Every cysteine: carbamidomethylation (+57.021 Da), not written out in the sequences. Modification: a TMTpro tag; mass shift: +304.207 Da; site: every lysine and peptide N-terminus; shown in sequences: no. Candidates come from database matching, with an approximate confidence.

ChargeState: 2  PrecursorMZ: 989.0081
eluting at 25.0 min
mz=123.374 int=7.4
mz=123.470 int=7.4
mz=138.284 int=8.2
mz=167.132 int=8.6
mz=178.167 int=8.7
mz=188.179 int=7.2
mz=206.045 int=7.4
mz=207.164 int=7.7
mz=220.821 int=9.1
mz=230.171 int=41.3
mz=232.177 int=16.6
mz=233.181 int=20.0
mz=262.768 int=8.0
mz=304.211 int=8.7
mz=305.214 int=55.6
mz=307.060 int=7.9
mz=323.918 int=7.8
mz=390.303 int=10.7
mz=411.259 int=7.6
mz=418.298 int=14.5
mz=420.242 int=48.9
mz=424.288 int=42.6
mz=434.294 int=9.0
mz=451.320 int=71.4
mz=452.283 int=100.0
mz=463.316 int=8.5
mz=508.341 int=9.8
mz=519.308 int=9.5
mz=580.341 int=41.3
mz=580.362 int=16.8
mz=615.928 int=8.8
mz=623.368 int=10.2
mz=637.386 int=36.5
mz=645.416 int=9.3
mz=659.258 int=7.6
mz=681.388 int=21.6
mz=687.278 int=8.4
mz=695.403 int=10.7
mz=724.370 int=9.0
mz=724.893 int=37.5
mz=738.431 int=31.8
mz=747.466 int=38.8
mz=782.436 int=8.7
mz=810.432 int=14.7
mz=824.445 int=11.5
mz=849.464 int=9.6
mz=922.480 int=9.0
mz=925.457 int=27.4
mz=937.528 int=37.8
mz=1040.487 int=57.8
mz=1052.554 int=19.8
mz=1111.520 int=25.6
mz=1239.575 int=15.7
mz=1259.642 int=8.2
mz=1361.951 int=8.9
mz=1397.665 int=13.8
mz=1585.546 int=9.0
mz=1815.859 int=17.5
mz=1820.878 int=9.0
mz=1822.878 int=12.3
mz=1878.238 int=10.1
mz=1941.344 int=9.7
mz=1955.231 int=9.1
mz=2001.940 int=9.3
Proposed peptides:
  FQTEDDAQTGEK (confidence 99%)
Modifications: only the fixed ones
Calculated monoisotopic mass: 1975.9984 Da
Precursor mass error: +1.6 ppm
Matched intensity: 53%
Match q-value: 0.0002
Observed mass: 1976.002 Da
Order not fixed by the main ion series: none
Peaks accounted for: 305.214 [cleaved tag], 424.288 [a1+], 434.294 [y1-NH3+], 451.320 [y1+], 452.283 [b1+], 580.341 [b2+], 580.362 [y2+], 637.386 [y3+], 681.388 [b3+], 738.431 [y4+], 782.436 [a4+], 810.432 [b4+], 849.464 [y5-NH3+], 925.457 [b5+], 937.528 [y6+], 1040.487 [b6+], 1052.554 [y7+], 1111.520 [b7+], 1239.575 [b8+]

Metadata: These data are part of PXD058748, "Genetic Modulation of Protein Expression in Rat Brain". This sample is of Rattus norvegicus origin. Experimental condition: material: whole brain. Proteins were proteolysed with trypsin. The instrument in this experiment was Orbitrap Fusion; ions were fragmented by HCD.